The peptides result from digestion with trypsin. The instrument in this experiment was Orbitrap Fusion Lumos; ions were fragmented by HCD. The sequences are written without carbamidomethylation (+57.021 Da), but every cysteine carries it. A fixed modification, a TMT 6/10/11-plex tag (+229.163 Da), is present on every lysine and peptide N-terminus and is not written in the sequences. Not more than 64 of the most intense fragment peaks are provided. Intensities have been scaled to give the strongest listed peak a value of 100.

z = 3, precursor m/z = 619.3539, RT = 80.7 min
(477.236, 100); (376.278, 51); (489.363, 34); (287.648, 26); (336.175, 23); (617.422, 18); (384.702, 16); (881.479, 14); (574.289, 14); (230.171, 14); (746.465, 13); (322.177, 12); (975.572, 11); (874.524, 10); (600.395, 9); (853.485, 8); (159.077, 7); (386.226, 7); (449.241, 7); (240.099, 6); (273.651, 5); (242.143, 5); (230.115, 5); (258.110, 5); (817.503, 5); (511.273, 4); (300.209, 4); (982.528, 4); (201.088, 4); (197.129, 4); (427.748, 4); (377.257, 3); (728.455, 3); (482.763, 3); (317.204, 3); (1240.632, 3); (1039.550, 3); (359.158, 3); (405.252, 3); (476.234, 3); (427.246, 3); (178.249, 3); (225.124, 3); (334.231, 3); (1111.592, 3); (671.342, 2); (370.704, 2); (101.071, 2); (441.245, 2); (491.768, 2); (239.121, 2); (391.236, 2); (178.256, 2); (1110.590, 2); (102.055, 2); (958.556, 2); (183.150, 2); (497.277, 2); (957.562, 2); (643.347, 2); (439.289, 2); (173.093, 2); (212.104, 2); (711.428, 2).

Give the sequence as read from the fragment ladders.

Neutral precursor mass: 1855.040 Da, from m/z 619.3539 at charge 3+.

y-ion series, C-terminus onward, starting at 19.018 (water plus a proton):
y1 376.278: +357.260 = K(+229.16)
y2 489.363: +113.085 = L/I
y3 617.422: +128.059 = Q
y4 746.465: +129.043 = E
y5 817.503: +71.038 = A
y6 874.524: +57.021 = G
y7 975.572: +101.048 = T
Delta mass, final y ion to intact peptide (MH+): 880.48 = a gap, left open

b ions read from the N-terminal end; the starting point is a proton (1.007):
b1 317.204: +316.197 = S with the terminal +229.16
b2 477.236: +160.032 = C(+57.02)
b3 574.289: +97.053 = P
b4 671.342: +97.053 = P
b6 881.479: +210.137 = tentatively L/I + P, order unknown
b7 982.528: +101.049 = T
b8 1039.550: +57.022 = G
b9 1110.590: +71.040 = A

Combined: SCPP<gap 210.137>TGAEQLK. These steps give only the mass of each gap. Read L as L or I.

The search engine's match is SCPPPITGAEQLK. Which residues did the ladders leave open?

210.137 = PI (calculated 210.137)
Calculated mass 1855.028 Da; observed 1855.040 Da.

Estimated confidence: 0.99
Explained peaks: 477.236 is b2 | 376.278 is y1 | 489.363 is y2 | 617.422 is y3 | 881.479 is b6 | 574.289 is b3 | 230.171 is cleaved tag | 746.465 is y4 | 975.572 is y7 | 874.524 is y6 | 600.395 is y3-NH3 | 853.485 is a6 | 159.077 is internal-TG | 449.241 is a2 | 240.099 is internal-EQ-H2O | 230.115 is internal-TGA | 258.110 is internal-EQ | 817.503 is y5 | 982.528 is b7 | 201.088 is internal-AE | 728.455 is y4-H2O | 317.204 is b1 | 1039.550 is b8 | 359.158 is internal-TGAE | 405.252 is internal-PPPI | 1111.592 is b9 M+1 | 671.342 is b4 | 101.071 is imm(Q) | 1110.590 is b9 | 102.055 is imm(E) | 957.562 is y7-H2O | 643.347 is a4 | 173.093 is internal-AE-CO | 212.104 is internal-TGA-H2O